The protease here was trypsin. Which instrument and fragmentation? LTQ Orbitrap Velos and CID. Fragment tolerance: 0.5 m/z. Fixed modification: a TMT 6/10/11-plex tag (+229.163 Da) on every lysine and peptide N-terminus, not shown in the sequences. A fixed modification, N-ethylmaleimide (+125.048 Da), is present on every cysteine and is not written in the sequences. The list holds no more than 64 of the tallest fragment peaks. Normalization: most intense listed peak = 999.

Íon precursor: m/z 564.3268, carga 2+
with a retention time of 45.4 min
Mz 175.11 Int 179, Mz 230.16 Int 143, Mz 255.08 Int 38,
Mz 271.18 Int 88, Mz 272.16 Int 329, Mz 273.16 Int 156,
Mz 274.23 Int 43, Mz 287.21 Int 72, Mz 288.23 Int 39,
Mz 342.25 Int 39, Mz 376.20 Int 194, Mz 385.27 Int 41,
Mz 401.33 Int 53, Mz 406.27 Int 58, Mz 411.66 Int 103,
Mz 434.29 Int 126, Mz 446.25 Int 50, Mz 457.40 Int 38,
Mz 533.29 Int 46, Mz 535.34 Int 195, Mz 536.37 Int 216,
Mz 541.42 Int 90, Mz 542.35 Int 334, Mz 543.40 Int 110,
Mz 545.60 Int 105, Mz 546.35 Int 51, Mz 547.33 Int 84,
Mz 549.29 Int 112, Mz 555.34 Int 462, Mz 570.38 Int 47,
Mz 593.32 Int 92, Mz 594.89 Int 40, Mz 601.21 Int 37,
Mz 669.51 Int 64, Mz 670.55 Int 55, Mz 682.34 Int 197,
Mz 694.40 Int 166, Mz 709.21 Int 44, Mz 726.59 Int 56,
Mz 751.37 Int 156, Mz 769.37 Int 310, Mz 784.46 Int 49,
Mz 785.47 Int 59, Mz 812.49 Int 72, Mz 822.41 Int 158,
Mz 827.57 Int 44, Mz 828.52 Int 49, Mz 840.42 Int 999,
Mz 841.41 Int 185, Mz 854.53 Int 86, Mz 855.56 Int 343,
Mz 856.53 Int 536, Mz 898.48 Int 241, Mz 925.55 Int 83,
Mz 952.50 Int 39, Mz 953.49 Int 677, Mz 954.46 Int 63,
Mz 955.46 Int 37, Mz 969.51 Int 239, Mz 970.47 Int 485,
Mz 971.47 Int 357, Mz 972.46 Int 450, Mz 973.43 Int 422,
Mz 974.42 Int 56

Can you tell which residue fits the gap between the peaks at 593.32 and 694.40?
The observed gap, 101.08, agrees with the residue mass of threonine (T), 101.05.

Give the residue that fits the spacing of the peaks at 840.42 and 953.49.
Gap of 113.07 observed, consistent with residue mass 113.08 for leucine or isoleucine (L/I).

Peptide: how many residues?
Residue count: 8.

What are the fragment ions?
840.42 b6 | 953.49 b7 | 555.34 precursor-H2O++ | 769.37 b5 | 682.34 b4 | 535.34 b3 | 841.41 y7 | 175.11 y1 | 694.40 y6 | 822.41 b6-H2O | 751.37 b5-H2O | 434.29 b2 | 593.32 y5 | 271.18 y2-NH3 | 925.55 a7 | 287.21 b1 | 812.49 a6 | 954.46 b7 isotope | 406.27 a2 | 446.25 y4 | 342.25 y3-NH3

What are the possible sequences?
GFTFSALR - firm

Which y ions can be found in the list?
y1, y4, y5, y6 and y7.